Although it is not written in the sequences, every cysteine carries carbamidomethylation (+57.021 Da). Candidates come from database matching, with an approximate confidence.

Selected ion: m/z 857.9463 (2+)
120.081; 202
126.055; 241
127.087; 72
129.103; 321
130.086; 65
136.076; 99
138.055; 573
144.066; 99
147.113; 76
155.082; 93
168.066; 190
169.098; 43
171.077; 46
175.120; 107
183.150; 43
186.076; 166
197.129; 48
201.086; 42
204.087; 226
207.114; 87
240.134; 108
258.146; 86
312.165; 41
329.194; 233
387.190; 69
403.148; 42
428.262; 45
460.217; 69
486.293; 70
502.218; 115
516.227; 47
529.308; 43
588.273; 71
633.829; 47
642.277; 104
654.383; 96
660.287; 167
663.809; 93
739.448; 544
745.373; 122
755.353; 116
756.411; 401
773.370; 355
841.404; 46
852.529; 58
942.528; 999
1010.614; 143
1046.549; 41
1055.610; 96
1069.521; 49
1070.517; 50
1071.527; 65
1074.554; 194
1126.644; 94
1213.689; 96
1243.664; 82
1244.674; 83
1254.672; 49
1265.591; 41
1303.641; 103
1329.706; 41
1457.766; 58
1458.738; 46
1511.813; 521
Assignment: KEEDSAIPITVPGR, carrying O-linked sugar of composition HexNAc1 (+203.079 Da) at an undetermined site - fairly high
What each peak is:
y1 +R 175.120
y3 +PG 329.194
y4 +V 428.262
y5 +T 529.308
y7 +PI 739.448
y8 +I 852.529
y10 +SA 1010.614
y12 +ED 1254.672
b2 +KE 258.146
b3 +E 387.190
b4 +D 502.218
b6 +SA 660.287
b7 +I 773.370
y3-NH3 312.165
b2-H2O 240.134
b6-H2O 642.277
b7-H2O 755.353
a7 745.373
HexNAc fragment 138.055
HexNAc fragment 144.066
HexNAc-2H2O 168.066
HexNAc-H2O 186.076
HexNAc 204.087
Y0 2+ 756.411
Y0 1511.813
int. PG-CO 127.087
int. PG 155.082
int. VP 197.129
int. EDSA 403.148

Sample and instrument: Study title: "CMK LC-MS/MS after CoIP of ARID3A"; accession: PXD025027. This one is from Homo sapiens. Digestion was done with trypsin. Acquisition details: instrument Q Exactive HF, fragmentation HCD.